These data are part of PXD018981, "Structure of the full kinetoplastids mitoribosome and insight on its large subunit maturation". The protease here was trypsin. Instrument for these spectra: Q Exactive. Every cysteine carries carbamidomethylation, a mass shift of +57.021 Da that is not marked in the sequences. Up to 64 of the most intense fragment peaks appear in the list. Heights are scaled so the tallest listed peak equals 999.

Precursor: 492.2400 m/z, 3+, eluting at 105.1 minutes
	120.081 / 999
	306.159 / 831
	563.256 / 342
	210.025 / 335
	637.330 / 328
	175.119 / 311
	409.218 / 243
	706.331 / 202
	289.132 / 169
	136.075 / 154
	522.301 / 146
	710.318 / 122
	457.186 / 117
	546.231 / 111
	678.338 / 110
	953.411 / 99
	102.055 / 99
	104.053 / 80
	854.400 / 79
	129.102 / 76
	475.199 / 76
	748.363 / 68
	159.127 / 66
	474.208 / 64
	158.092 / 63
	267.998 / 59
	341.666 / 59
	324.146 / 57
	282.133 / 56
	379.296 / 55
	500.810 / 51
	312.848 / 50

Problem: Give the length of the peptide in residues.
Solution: It contains 11 residues.

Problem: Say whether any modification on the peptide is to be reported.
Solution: No, nothing to report.

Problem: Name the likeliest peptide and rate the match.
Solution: QRYDFQDLSFR, almost certain

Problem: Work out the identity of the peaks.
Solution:
Imm-F 120.081
Imm-Y 136.075
y(1)-NH3 158.092
y(1) 175.119
b(4)++ 282.133
y(3) 409.218
y(4) 522.301
b(4)-NH3 546.231
b(4) 563.256
y(5) 637.330
b(5) 710.318
y(6)-NH3 748.363
b(7) 953.411

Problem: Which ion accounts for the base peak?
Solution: It is Imm-F at m/z 120.081: the immonium ion of phenylalanine.

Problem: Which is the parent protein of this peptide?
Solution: Uncharacterized protein (C4B63_84g23, A0A2V2UUB6, Trypanosoma cruzi), residues 124 to 134; it is shared, with other genes numbering 2.